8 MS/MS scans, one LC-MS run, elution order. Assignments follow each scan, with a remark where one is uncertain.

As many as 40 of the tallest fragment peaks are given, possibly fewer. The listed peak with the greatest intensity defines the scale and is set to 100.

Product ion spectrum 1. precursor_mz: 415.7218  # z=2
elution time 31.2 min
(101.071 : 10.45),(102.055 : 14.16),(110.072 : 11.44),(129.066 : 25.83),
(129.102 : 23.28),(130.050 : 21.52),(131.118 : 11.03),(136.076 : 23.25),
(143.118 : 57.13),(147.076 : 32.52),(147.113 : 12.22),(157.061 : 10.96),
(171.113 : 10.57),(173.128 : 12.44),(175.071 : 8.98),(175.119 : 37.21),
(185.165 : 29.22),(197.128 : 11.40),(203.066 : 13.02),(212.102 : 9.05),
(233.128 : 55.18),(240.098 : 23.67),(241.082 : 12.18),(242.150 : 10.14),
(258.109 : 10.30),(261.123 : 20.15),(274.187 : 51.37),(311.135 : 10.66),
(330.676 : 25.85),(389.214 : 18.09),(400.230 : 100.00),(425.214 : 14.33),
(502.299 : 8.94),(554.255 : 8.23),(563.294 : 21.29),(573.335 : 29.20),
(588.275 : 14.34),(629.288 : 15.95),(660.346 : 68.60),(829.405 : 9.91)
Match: EQALDVR (confidence 0.99)
Theoretical neutral mass: 829.4294 Da | Residues whose order the peaks leave open: E1-Q2
Peak assignments: 101.071 imm. Q, 102.055 a1, 175.119 y1, 240.098 b2-H2O, 241.082 b2-NH3, 258.109 b2, 274.187 y2, 311.135 b3-H2O, 389.214 y3, 502.299 y4, 573.335 y5

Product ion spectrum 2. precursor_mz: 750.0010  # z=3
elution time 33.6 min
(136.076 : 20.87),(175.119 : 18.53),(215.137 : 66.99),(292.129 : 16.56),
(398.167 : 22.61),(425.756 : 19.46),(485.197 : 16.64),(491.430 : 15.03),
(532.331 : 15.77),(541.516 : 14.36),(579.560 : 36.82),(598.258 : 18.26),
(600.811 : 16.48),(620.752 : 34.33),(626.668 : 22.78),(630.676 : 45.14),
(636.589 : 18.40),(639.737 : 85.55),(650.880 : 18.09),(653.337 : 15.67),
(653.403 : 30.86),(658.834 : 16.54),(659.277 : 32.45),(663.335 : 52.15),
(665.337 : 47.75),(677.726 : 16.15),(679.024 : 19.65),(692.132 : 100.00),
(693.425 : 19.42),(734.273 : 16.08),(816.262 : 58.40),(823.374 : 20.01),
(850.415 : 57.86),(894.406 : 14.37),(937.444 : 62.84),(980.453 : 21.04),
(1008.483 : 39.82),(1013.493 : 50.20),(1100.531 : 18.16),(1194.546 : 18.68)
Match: RKEYMDAC[Carbamidomethyl]GEASGQSFQQR (confidence 0.90)
Theoretical neutral mass: 2246.9797 Da | Residues whose order the peaks leave open: R1-D6, G9-E10, G13-Q14, S15-Q18
Peak assignments: 136.076 imm. Y, 175.119 y1, 620.752 b10++, 665.337 y5, 823.374 b6, 850.415 y7, 894.406 b7, 937.444 y8, 1008.483 y9, 1194.546 y11

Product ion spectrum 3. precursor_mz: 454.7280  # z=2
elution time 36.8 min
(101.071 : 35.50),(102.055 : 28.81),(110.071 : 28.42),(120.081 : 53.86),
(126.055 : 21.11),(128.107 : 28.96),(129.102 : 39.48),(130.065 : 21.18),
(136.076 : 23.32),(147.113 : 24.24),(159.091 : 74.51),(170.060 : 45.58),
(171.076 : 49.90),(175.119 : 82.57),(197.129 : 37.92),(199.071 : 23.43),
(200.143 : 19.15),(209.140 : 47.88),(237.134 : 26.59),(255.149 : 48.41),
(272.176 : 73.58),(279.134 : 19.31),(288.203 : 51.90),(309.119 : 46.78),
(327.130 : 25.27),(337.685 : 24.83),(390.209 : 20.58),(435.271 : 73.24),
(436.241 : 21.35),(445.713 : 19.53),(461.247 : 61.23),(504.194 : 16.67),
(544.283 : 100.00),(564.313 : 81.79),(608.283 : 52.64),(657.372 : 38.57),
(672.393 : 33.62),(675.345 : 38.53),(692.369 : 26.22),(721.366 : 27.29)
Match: ESQEFLR (confidence 0.99)
Theoretical neutral mass: 907.4399 Da | Residues whose order the peaks leave open: none
Peak assignments: 101.071 imm. Q, 102.055 a1, 120.081 imm. F, 175.119 y1, 199.071 b2-H2O, 288.203 y2, 327.130 b3-H2O, 337.685 y5-H2O++, 390.209 y6++, 435.271 y3, 564.313 y4, 675.345 y5-NH3, 692.369 y5

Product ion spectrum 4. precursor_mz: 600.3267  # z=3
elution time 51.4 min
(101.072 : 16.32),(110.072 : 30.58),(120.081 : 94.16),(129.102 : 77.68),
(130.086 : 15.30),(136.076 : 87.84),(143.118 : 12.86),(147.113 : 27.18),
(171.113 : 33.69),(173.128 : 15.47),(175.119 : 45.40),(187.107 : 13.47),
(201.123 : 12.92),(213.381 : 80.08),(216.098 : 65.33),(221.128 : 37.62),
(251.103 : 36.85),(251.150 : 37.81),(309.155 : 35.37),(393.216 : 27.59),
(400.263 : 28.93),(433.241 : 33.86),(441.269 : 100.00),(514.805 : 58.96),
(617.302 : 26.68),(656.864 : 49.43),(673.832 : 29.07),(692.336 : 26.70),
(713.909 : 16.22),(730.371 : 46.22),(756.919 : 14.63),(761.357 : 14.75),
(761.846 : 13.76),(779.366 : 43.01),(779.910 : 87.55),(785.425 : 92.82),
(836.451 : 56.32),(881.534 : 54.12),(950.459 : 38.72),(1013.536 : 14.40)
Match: TNASISVLEVPKEQQR (confidence 0.90)
Theoretical neutral mass: 1797.9585 Da | Residues whose order the peaks leave open: T1-N2, S4-I5, S6-L8, E9-V10, P11-Q15
Peak assignments: 101.072 imm. Q, 175.119 y1, 216.098 b2, 393.216 y6++, 656.864 y11++, 756.919 y13++, 785.425 y6, 1013.536 y8

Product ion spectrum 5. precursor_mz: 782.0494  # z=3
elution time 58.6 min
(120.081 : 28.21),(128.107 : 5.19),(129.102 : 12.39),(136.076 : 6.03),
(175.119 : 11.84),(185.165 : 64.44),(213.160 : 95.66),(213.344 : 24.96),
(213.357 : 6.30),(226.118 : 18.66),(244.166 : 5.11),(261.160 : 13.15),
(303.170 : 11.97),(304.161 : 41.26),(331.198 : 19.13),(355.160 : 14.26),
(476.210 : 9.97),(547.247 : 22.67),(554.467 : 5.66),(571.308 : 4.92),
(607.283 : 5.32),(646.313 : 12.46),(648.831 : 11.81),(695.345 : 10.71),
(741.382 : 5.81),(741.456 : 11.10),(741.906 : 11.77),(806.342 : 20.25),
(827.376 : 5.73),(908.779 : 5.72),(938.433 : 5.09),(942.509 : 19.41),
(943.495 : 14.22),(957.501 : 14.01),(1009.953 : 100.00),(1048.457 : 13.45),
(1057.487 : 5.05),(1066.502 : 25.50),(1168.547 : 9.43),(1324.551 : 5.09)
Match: LVLPAARPSDGGEFQC[Carbamidomethyl]VAGDER (confidence 0.90)
Theoretical neutral mass: 2343.1277 Da | Residues whose order the peaks leave open: L1-V2, P4-D10, G11-Q15, G19-D20
Peak assignments: 120.081 imm. F, 175.119 y1, 185.165 a2, 213.160 b2, 304.161 y2, 476.210 y4, 547.247 y5, 646.313 y6, 806.342 y7, 1009.953 y19++, 1057.487 y20-H2O++, 1066.502 y20++, 1324.551 y12

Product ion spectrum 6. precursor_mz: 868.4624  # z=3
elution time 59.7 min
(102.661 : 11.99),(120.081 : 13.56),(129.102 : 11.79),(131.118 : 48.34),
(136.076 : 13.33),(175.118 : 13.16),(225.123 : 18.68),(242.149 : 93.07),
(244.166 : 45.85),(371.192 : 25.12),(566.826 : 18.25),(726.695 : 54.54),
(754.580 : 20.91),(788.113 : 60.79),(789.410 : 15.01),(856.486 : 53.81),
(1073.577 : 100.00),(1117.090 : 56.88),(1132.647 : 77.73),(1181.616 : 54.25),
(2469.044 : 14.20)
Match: LQESPSLSALSETQPPSPARPSVPK (confidence 0.90)
Theoretical neutral mass: 2602.3602 Da | Residues whose order the peaks leave open: L1-Q2, P5-L10, S11-Q14, P15-V23, P24-K25
Peak assignments: 129.102 y1-H2O, 225.123 b2-NH3, 242.149 b2, 244.166 y2, 371.192 b3, 566.826 y11++, 789.410 y15++, 1073.577 y21++, 1117.090 y22++, 1132.647 y11, 1181.616 y23++

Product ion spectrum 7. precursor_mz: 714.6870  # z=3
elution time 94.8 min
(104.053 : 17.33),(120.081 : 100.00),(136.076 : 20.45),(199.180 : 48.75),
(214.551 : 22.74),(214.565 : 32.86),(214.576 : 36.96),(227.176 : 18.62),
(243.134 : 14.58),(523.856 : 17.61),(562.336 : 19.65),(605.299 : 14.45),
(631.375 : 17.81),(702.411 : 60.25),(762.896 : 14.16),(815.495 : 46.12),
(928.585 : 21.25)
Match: ETNSM[Oxidation]VEEFMLLANISVAK (confidence 0.30); else ETNSMVEEFM[Oxidation]LLANISVAK (confidence 0.30)
These differ only in where the modification sits.
Peak assignments (best match): 104.053 imm. M, 120.081 imm. F, 199.180 internal LL-CO, 227.176 internal LL, 631.375 y6, 702.411 y7, 815.495 y8, 928.585 y9

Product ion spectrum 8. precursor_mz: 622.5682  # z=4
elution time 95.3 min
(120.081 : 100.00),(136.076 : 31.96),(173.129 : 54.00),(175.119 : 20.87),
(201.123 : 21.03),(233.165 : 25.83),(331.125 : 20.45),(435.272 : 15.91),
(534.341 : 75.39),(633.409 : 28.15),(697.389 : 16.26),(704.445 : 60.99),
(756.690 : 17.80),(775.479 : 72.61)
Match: SENLGQGDKADYFSTVAAVVFLR (confidence 0.90)
Theoretical neutral mass: 2486.2442 Da | Residues whose order the peaks leave open: S1-N3, L4-V16, F21-L22
Peak assignments: 120.081 imm. F, 136.076 imm. Y, 173.129 internal TV-CO, 175.119 y1, 201.123 internal TV, 331.125 b3, 435.272 y3, 534.341 y4, 633.409 y5, 704.445 y6, 775.479 y7

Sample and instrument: The sample was prepared from Mus musculus. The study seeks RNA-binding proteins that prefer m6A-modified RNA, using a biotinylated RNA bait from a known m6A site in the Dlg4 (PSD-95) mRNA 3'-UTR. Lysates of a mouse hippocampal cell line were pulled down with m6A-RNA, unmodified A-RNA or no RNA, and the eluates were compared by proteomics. Sample details: strain: mHippoE-2; material: hippocampal cell line lysate; extract: RNA pulldown, streptavidin-agarose, biotin elution. Digestion of the proteins employed trypsin. Acquisition instrument: Q Exactive HF.